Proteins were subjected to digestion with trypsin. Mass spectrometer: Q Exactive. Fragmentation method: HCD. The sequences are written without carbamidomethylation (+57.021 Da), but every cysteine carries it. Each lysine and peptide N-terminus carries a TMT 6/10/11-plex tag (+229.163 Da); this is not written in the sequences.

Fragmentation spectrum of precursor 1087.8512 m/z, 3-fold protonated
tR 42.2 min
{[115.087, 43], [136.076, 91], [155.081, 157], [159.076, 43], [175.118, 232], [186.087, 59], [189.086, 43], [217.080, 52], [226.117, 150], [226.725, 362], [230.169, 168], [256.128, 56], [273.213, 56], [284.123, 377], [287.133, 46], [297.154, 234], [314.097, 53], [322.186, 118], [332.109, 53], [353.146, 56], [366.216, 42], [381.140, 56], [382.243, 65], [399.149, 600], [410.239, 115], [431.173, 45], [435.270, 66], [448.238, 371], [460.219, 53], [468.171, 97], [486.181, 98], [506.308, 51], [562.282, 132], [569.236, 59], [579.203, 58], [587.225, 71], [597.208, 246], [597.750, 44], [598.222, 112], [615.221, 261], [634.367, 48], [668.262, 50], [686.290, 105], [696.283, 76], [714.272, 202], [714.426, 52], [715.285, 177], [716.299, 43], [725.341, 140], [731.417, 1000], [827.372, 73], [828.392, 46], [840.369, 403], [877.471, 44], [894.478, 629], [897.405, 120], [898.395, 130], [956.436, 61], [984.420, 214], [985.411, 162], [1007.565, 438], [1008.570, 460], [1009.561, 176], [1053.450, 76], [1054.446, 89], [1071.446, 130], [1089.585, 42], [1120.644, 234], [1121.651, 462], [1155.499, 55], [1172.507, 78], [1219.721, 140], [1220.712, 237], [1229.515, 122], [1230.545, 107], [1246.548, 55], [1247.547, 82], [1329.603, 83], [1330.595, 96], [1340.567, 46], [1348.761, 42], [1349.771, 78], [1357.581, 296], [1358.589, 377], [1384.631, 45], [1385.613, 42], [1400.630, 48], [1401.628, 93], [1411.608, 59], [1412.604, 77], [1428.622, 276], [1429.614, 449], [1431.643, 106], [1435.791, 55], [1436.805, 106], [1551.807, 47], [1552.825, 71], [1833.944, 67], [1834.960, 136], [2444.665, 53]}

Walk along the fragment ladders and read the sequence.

The precursor, m/z 1087.8512 with charge state 3+, has neutral mass 3260.532 Da.

y ions in order from the C-terminus, measured from water plus a proton (19.018):
y1 175.118: +156.100 = R
y2 322.186: +147.068 = F
y3 435.270: +113.084 = L/I
y4 506.308: +71.038 = A
y5 634.367: +128.059 = Q
y6 731.417: +97.050 = P
y7 894.478: +163.061 = Y
y8 1007.565: +113.087 = L/I
y9 1120.644: +113.079 = L/I
y10 1219.721: +99.077 = V
y11 1348.761: +129.040 = E
y12 1435.791: +87.030 = S
y 1833.944: +398.153 = a gap that this step does not resolve
Beyond the last y ion, up to the whole peptide (MH+): 1427.60 = a gap that this step does not resolve

Reading the b ions from the N-terminus, with a proton (1.007) as the start:
b 448.238: +447.231 = perhaps A + M(+15.99), or M + S, after taking off the terminal +229.16 (order unknown)
b 562.282: +114.044 = N
b 725.341: +163.059 = Y
b 840.369: +115.028 = D
b 897.405: +57.036 = G
b 984.420: +87.015 = S
b 1071.446: +87.026 = S
b 1172.507: +101.061 = T
b 1229.515: +57.008 = G
b 1357.581: +128.066 = Q
b 1428.622: +71.041 = A

Sequence with mass gaps: <447.231>NYDGSSTGQA<398.153>SEVLLYPQALFR. Any L could be I.

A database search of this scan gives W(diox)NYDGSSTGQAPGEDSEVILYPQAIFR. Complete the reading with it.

(tmt)-W(diox) weighs 447.232, for the gap of 447.231.
PGED weighs 398.144, for the gap of 398.153.
Total: 3260.546 Da calculated, 3260.532 Da from the precursor.

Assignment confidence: probable, 90%
Ions assigned: 136.076 -> Y immonium, 155.081 -> int PG, 159.076 -> int TG, 175.118 -> y1, 186.087 -> int GQ, 189.086 -> int ST, 217.080 -> int SE, 226.117 -> int PQ, 230.169 -> tag ion, 284.123 -> int PGE, 287.133 -> int TGQ, 297.154 -> int QAP, 314.097 -> int EDS-H2O, 322.186 -> y2, 332.109 -> int EDS, 366.216 -> y6^2+, 399.149 -> int PGED, 410.239 -> int PQAI, 431.173 -> int DSEV, 435.270 -> y3, 448.238 -> b1, 460.219 -> int YPQA, 486.181 -> int PGEDS, 506.308 -> y4, 562.282 -> b2, 615.221 -> int PGEDSE, 634.367 -> y5, 725.341 -> b3, 731.417 -> y6, 840.369 -> b4, 894.478 -> y7, 897.405 -> b5, 898.395 -> b5 iso1, 956.436 -> a6, 984.420 -> b6, 985.411 -> b6 iso1, 1007.565 -> y8, 1008.570 -> y8 iso1, 1009.561 -> y8 iso2, 1053.450 -> b7-H2O, 1054.446 -> b7-NH3, 1071.446 -> b7, 1120.644 -> y9, 1172.507 -> b8, 1219.721 -> y10, 1229.515 -> b9, 1329.603 -> a10, 1330.595 -> a10 iso1, 1340.567 -> b10-NH3, 1348.761 -> y11, 1357.581 -> b10, 1358.589 -> b10 iso1, 1400.630 -> a11, 1411.608 -> b11-NH3, 1412.604 -> b11-NH3 iso1, 1428.622 -> b11, 1429.614 -> b11 iso1, 1435.791 -> y12, 1833.944 -> y16, 1834.960 -> y16 iso1